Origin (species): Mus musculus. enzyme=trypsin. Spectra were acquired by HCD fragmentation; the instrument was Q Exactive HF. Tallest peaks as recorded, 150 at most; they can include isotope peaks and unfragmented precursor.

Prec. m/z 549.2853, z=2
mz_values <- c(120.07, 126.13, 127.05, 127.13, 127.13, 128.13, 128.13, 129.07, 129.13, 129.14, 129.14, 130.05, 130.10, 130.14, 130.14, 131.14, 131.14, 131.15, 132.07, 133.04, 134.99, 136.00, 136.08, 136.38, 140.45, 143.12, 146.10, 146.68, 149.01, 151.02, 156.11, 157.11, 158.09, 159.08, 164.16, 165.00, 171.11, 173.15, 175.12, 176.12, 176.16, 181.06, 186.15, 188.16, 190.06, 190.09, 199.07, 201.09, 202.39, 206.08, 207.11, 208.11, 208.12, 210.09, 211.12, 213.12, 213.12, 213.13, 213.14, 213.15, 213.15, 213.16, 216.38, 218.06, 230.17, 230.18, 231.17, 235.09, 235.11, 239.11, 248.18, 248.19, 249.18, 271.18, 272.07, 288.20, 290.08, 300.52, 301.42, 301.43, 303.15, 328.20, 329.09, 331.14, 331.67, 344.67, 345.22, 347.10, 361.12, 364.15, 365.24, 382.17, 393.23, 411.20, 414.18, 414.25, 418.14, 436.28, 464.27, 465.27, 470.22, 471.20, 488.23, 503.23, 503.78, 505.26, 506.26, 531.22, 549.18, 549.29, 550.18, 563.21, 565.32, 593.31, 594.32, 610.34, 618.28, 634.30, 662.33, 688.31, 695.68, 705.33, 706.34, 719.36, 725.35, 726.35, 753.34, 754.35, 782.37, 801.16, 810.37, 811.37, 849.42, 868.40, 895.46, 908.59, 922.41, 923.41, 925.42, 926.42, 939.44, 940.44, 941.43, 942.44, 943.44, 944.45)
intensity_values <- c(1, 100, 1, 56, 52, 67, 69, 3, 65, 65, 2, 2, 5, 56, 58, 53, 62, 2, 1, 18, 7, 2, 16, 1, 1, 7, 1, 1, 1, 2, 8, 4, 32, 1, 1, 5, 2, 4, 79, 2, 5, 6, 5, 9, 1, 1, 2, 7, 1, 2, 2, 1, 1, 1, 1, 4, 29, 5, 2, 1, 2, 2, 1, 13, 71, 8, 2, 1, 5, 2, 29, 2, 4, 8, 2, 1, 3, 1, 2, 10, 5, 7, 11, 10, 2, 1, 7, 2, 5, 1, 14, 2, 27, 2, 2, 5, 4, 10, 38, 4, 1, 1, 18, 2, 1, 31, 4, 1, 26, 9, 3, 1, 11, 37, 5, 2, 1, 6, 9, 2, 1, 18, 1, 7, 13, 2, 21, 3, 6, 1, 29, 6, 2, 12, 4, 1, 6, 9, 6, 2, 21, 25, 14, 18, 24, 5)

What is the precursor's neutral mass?
1096.556 Da, where the mass equals 2 times (m/z − 1.00728).

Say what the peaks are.
175.12 (y1 +R); 288.20 (y2 +L); 345.22 (y3 +G); 505.26 (y4 +C(cam)); 634.30 (y5 +E); 705.33 (y6 +A); 393.23 (b1 +(tmt)-Y); 464.27 (b2 +A); 593.31 (b3 +E); 753.34 (b4 +C(cam)); 810.37 (b5 +G); 157.11 (y1-H2O); 158.09 (y1-NH3); 271.18 (y2-NH3); 328.20 (y3-NH3); 488.23 (y4-NH3); 688.31 (y6-NH3); 365.24 (a1); 436.28 (a2); 565.32 (a3); 725.35 (a4); 782.37 (a5); 549.29 (p++); 143.12 (int. GL-CO); 171.11 (int. GL); 190.06 (int. C(cam)G-CO); 201.09 (int. AE); 218.06 (int. C(cam)G); 272.07 (int. EC(cam)-H2O); 290.08 (int. EC(cam)); 329.09 (int. EC(cam)G-H2O); 331.14 (int. C(cam)GL); 347.10 (int. EC(cam)G); 361.12 (int. AEC(cam)); 418.14 (int. AEC(cam)G); 133.04 (imm(C(cam))); 136.08 (imm(Y)); 230.17 (cleaved tag); 126.13 (reporter); 127.13 (reporter); 127.13 (reporter); 128.13 (reporter); 128.13 (reporter); 129.13 (reporter); 129.14 (reporter); 129.14 (reporter); 130.14 (reporter); 130.14 (reporter); 131.14 (reporter); 131.14 (reporter); 131.15 (reporter); 176.12 (y1 isotope); 231.17 (cleaved tag isotope); 465.27 (b2 isotope); 506.26 (y4 isotope); 594.32 (b3 isotope); 706.34 (y6 isotope); 726.35 (a4 isotope); 754.35 (b4 isotope); 811.37 (b5 isotope)

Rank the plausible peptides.
(tmt)-YAEC(cam)GLR (confident)

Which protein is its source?
Phospholipid hydroperoxide glutathione peroxidase GPX4 (Gpx4, O70325), residues 90 to 96.

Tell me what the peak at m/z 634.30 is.
The ion y5 accounts for m/z 634.30: the last 5 residues (ECGLR), charge 1+.

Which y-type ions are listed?
y1, y2, y3, y4, y5 and y6.